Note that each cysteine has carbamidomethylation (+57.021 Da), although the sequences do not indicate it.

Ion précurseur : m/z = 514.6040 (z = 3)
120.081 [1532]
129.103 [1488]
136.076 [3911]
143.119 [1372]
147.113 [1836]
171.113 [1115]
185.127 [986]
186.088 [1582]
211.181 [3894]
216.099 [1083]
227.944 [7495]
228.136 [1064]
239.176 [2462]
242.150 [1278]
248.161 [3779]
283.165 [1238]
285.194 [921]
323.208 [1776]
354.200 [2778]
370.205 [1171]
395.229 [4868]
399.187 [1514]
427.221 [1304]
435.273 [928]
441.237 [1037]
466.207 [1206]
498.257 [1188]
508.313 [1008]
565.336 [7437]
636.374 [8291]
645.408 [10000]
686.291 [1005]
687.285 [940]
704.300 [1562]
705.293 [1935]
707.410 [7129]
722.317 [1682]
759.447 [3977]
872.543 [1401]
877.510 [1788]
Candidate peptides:
* ANNTTYGLAAGLFTK	0.50
* ANNTTYGLAAGIFTK	0.50
Precursor neutral mass: 1540.790 Da
Peaks accounted for (first sequence): {"imm F": 120.081, "y1-H2O": 129.103, "imm Y": 136.076, "internal-GL-CO": 143.119, "y1": 147.113, "internal-GL": 171.113, "internal-LA": 185.127, "b2": 186.088, "internal-NT": 216.099, "internal-GLA": 242.150, "y2": 248.161, "y3": 395.229, "y4": 508.313, "y5": 565.336, "y6": 636.374, "b7-H2O": 704.300, "y7": 707.410, "b7": 722.317, "y9": 877.510}

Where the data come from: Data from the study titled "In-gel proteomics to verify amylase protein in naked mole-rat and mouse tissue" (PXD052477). Organisms in this study: Mus musculus and Heterocephalus glaber. Sample conditions: extract: in-gel tryptic digest. The proteins underwent trypsin digestion. Instrument and fragmentation method: Orbitrap Exploris 480, HCD.